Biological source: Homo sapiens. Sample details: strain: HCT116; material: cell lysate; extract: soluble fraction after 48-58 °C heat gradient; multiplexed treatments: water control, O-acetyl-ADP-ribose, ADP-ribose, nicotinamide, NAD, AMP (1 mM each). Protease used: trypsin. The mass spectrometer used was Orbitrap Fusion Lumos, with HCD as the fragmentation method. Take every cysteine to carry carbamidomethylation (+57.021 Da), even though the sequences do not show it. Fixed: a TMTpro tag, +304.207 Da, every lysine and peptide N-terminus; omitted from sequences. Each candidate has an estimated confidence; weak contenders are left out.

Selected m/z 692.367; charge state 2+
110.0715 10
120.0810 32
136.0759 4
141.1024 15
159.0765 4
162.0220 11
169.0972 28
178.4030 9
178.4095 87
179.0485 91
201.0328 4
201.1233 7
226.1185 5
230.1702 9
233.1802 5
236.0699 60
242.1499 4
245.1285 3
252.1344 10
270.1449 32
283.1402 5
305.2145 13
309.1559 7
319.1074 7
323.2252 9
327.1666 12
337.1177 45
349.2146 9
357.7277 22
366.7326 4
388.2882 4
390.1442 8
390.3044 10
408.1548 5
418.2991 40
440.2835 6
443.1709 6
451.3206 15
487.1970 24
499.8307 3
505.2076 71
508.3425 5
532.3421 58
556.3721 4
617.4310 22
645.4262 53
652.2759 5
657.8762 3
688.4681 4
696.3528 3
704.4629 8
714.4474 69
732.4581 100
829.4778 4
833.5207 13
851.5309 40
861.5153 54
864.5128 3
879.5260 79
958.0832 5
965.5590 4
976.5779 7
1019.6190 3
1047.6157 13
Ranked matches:
1) LNISFPATGC (99%)
PTMs: only the fixed ones | Bonds covered: 9 of 9 | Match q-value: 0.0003 | Protein match: Small ribosomal subunit protein eS6 (RPS6, P62753) | Position in protein: 3-12 | Stretches of unproven order: none
Peak labels: b4 (732.46), y1 (179.05), b5 (879.53), y5 (505.21), b4-H2O (714.45), y2 (236.07), b2 (532.34), b5-H2O (861.52), b3 (645.43), y3 (337.12), b1 (418.30), a5 (851.53), F immonium (120.08), internal-PAT (270.14), internal-PA (169.10), y5-H2O (487.20), a3 (617.43), internal-PA-CO (141.10), b7 (1047.62), intact tag (305.21), internal-PATG (327.17), a1 (390.30), internal-PAT-H2O (252.13), a4 (704.46), y4-H2O (390.14), b6 (976.58), internal-IS (201.12), y3-H2O (319.11), y6 (652.28), y4 (408.15), internal-TG (159.08), internal-FP (245.13), a7 (1019.62)